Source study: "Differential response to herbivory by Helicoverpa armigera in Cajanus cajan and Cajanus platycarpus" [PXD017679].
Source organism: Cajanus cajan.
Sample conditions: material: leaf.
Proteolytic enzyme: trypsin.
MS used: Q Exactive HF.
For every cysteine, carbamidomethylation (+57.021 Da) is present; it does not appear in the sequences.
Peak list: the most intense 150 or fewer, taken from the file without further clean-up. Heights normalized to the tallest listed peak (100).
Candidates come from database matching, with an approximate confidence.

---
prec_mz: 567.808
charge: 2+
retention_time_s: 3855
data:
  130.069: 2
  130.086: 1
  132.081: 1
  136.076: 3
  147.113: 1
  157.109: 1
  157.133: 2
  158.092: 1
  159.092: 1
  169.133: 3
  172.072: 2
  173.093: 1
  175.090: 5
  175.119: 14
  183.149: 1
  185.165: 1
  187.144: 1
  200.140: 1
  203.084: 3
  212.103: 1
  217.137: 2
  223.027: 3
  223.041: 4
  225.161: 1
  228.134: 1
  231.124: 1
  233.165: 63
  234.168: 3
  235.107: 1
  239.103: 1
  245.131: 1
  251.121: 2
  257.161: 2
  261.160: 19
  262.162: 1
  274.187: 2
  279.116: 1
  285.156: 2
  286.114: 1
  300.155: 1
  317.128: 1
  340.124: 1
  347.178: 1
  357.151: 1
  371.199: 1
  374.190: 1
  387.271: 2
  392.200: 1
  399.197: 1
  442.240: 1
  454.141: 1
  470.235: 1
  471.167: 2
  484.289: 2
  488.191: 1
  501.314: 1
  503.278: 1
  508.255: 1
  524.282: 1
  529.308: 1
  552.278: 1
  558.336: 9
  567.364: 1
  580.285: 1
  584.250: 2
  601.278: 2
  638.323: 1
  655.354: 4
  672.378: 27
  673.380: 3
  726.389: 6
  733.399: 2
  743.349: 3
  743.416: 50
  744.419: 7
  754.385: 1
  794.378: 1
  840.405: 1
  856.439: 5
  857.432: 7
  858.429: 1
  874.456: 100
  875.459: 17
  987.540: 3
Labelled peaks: y1+ +R (175.119), y2+ +V (274.187), y3+ +L (387.271), y4+ +N (501.314), y5+ +G (558.336), y6+ +N (672.378), y7+ +A (743.416), y8+ +M (874.456), y9+ +I (987.540), b2+ +FI (261.160), b3+ +M (392.200), y1-H2O+ (157.109), y1-NH3+ (158.092), y2-NH3+ (257.161), y4-NH3+ (484.289), y6-NH3+ (655.354), y7-NH3+ (726.389), y8-NH3+ (857.432), b3-H2O+ (374.190), a2+ (233.165), int(NG) (172.072), int(MA-CO) (175.090), int(NL-CO) (200.140), int(MA) (203.084), int(IM-CO) (217.137), int(NL) (228.134), int(IM) (245.131), int(GNL) (285.156), int(NGN) (286.114), int(MAN) (317.128), int(ANGN) (357.151), int(NGNL) (399.197), a2+ iso1 (234.168), b2+ iso1 (262.162), y6+ iso1 (673.380), y7+ iso1 (744.419), y8-NH3+ iso1 (858.429), y8+ iso1 (875.459)
Best candidate: FIMANGNLVR
Confidence: confident
Elemental formula: C50H83N15O13S
Intensity explained: 86%
From protein: Guanosine nucleotide diphosphate dissociation inhibitor (KK1_021077, A0A151UC16)
Organism: Cajanus cajan
Observed mass: 1133.601 Da
Residues the ladder does not order: none